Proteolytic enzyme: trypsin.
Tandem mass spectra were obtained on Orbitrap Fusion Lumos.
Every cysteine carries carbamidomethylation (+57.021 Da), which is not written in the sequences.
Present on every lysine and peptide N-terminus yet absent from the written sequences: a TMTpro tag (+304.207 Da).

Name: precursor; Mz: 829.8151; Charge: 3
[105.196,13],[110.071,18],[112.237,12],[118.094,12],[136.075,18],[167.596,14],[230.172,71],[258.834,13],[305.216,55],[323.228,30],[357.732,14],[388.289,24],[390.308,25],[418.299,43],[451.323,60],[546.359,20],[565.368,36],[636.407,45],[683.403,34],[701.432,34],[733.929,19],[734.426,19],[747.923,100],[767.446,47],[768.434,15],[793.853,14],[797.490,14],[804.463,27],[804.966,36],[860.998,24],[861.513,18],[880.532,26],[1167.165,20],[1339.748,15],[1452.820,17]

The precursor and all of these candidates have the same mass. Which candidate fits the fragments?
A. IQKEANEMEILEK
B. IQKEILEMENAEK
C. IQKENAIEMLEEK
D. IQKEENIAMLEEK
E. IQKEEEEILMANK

IQKEEEEILMANK, candidate E.

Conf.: confident
Assignments: 305.216 = whole tag | 390.308 = a1 | 418.299 = b1 | 451.323 = y1 | 546.359 = b2 | 565.368 = y2 | 636.407 = y3 | 683.403 = b6^2 | 747.923 = b7^2 | 767.446 = y4 | 804.463 = b8^2 | 804.966 = b8^2 iso1 | 860.998 = b9^2 | 880.532 = y5